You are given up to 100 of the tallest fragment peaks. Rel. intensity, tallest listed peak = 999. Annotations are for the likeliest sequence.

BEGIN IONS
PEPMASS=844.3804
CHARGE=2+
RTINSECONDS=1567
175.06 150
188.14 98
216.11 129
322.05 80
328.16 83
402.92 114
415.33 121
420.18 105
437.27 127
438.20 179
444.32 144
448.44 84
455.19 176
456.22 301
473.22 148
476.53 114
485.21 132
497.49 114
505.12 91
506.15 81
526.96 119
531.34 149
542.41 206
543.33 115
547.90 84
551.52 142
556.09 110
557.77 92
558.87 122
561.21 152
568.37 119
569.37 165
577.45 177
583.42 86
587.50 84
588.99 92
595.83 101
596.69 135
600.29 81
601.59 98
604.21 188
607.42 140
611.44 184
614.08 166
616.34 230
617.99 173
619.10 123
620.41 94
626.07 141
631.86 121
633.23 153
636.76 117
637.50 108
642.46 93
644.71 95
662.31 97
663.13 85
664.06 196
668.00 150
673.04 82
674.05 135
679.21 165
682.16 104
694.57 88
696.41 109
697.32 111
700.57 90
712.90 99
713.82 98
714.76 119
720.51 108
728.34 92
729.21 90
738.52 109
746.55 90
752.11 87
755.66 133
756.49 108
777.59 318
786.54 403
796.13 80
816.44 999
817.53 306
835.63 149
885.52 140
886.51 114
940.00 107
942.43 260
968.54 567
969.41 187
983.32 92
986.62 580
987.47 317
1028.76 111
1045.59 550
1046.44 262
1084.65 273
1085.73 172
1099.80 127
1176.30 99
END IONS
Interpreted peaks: none
Best match: no confident match
Measured neutral mass: 1686.746 Da

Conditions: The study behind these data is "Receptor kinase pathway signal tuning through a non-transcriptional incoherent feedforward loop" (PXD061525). Sample from Arabidopsis thaliana. Sample conditions: treatment: CLE45 peptide; material: seedlings; dose: 20 nM; time: 2 h treatment; extract: anti-GFP immunoprecipitate, MAKR5 gel band 60-100 kDa. enzyme=trypsin. The mass spectrometer was Orbitrap Fusion. MS2 resolution: low (0.5 m/z tolerance).